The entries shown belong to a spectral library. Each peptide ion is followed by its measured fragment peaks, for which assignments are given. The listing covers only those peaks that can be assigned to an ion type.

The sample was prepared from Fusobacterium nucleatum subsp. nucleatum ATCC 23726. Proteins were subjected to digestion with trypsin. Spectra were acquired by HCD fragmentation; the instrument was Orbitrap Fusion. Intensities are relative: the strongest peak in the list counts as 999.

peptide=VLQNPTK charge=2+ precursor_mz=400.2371
86.096	999	immonium L/I
87.055	75	immonium N
101.071	219	immonium Q
129.102	849	y1-H2O
130.086	290	y1-NH3
147.113	377	y1
185.165	506	a2
213.160	52	b2
230.150	101	y2-H2O
248.161	158	y2
327.203	81	y3-H2O
345.214	510	y3
459.254	80	y4
569.305	107	y5-H2O
570.291	143	y5-NH3
587.315	66	y5
700.400	107	y6
How sure: high, 99%

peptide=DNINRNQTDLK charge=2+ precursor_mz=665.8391
129.102	365	y1-H2O
130.086	245	y1-NH3
147.113	456	y1
212.067	62	b2-H2O
230.077	309	b2
242.187	82	y2-H2O
243.171	38	y2-NH3
260.197	552	y2
375.224	60	y3
428.209	62	b7++
469.729	57	b8-H2O++
599.813	47	y10-NH3++
608.328	80	y10++
656.832	64	parent-H2O++
727.353	65	b6
855.409	53	b7
938.453	54	b8-H2O
956.454	202	b8
988.514	82	y8
1054.460	67	b9-NH3
1071.482	999	b9
1184.566	116	b10
How sure: high, 99%

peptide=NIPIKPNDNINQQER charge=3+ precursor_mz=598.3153
175.119	88	y1
200.140	999	a2
211.108	53	b2-NH3
228.135	324	b2
304.165	152	y2
325.188	88	b3
432.222	81	y3
441.173	36	PNDN internal
560.280	73	y4
614.290	85	y10++
657.295	63	y5-NH3
669.827	62	y11-NH3++
674.323	283	y5
678.338	230	y11++
745.396	362	b13++
783.407	86	y13++
787.407	58	y6
901.450	171	y7
1016.478	55	y8
1130.520	75	y9
1210.546	96	y10-NH3
1227.572	965	y10
1355.667	46	y11
How sure: high, 99%

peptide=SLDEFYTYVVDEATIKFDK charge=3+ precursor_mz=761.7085
173.129	999	a2
183.113	33	b2-H2O
201.124	274	b2
262.140	59	y2
316.115	44	DEA internal
316.151	137	b3
344.147	40	VDE internal
364.188	62	TYV internal
391.199	39	y3-H2O
392.147	151	DEF internal
394.177	52	FYT-H2O internal
409.210	130	y3
410.173	80	YTY-H2O internal
412.188	62	FYT internal
428.184	42	YTY internal
519.295	34	y4-H2O
527.250	37	YTYV internal
537.305	216	y4
650.391	69	y5
751.438	78	y6
822.475	87	y7
951.520	83	y8
1066.547	235	y9
1165.614	280	y10
1264.685	178	y11
1427.749	63	y12
1528.798	79	y13
How sure: high, 99%

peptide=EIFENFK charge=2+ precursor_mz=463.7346
102.055	62	a1
120.081	999	immonium F
129.102	200	y1-H2O
130.086	116	y1-NH3
147.113	270	y1
215.139	477	a2
216.098	11	EN-CO internal
225.124	34	b2-H2O
226.083	57	EN-H2O internal
233.165	24	IF-CO internal
234.124	147	NF-CO internal
243.135	28	b2
244.093	115	EN internal
249.124	144	FE-CO internal
261.160	12	IF internal
262.119	34	NF internal
276.171	40	y2-H2O
277.119	238	FE internal
294.182	289	y2
342.672	15	y5++
372.193	11	b3-H2O
373.151	27	FEN-H2O internal
391.162	201	FEN internal
391.198	113	y3-NH3
408.225	249	y3
519.257	188	y4-H2O
520.245	36	y4-NH3
537.268	212	y4
538.230	17	FENF internal
667.312	22	y5-NH3
684.337	232	y5
How sure: high, 98%